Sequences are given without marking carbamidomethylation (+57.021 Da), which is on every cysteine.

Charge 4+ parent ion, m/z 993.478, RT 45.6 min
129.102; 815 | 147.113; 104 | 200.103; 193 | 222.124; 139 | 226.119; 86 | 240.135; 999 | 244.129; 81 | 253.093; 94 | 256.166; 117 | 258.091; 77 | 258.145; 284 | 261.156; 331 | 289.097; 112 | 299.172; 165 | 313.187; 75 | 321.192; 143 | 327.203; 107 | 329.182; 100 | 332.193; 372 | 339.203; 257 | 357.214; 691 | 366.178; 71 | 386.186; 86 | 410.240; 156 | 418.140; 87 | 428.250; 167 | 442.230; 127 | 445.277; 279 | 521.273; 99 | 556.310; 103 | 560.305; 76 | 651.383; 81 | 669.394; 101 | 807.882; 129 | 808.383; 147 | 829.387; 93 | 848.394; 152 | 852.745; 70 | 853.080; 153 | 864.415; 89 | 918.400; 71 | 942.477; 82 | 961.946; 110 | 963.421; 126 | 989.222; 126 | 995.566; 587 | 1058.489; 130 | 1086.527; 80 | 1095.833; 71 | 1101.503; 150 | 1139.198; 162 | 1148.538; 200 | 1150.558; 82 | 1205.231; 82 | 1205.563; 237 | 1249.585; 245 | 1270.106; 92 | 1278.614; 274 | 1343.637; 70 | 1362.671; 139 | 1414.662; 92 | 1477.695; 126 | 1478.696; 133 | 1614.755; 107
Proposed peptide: EKVAQLEAQCQEPCKDTVQIHDITGKDCQDIANK with an M+1 precursor
Match confidence: fair
Other possibilities: EKVAQLEAQCQEPCKDTVQ[+0.9840]IHDITGKDCQDIANK, speculative; EKVAQLEAQ[+0.9840]CQEPCKDTVQIHDITGKDCQDIANK, speculative; EKVAQLEAQCQ[+0.9840]EPCKDTVQIHDITGKDCQDIANK, speculative
What each peak is, taking the likeliest candidate: 129.102 -> y1-H2O, 147.113 -> y1, 200.103 -> internal AQ, 240.135 -> b2-H2O, 244.129 -> y2-NH3, 253.093 -> internal HD, 258.091 -> internal PC, 258.145 -> b2, 261.156 -> y2, 289.097 -> internal QC, 299.172 -> internal VAQ, 313.187 -> internal AQL, 329.182 -> internal TVQ, 332.193 -> y3, 339.203 -> b3-H2O, 357.214 -> b3, 366.178 -> internal IHD, 386.186 -> internal PCK, 410.240 -> b4-H2O, 418.140 -> internal CQE, 428.250 -> b4, 442.230 -> internal AQLE, 445.277 -> y4, 556.310 -> b5, 560.305 -> y5, 651.383 -> b6-H2O, 669.394 -> b6, 807.882 -> y14^2, 808.383 -> y14^2+i, 848.394 -> y7, 852.745 -> y22^3, 853.080 -> y22^3+i, 963.421 -> y8, 1148.538 -> y10, 1205.231 -> y31^3, 1205.563 -> y31^3+i, 1249.585 -> y11, 1270.106 -> y22-NH3^2, 1278.614 -> y22^2, 1362.671 -> y12, 1414.662 -> b12, 1477.695 -> y13, 1478.696 -> y13+i, 1614.755 -> y14

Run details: organism=Homo sapiens. A draft map of the human proteome built by deep proteomic profiling of 30 histologically normal human samples: 17 adult tissues, 7 fetal tissues and 6 purified primary blood cell types. Each sample was fractionated at protein level (SDS-PAGE gel) or peptide level (basic reversed-phase), and each fraction was analysed by high-resolution LC-MS/MS on two Orbitrap instruments. Experimental condition: clinical group: histologically normal; time: fetal; material: liver; extract: basic reversed-phase peptide fractionation; method: basic reversed-phase fractionation, LTQ Orbitrap Elite; fraction: 32. Protease for the digest: trypsin. Fragmentation mode: HCD.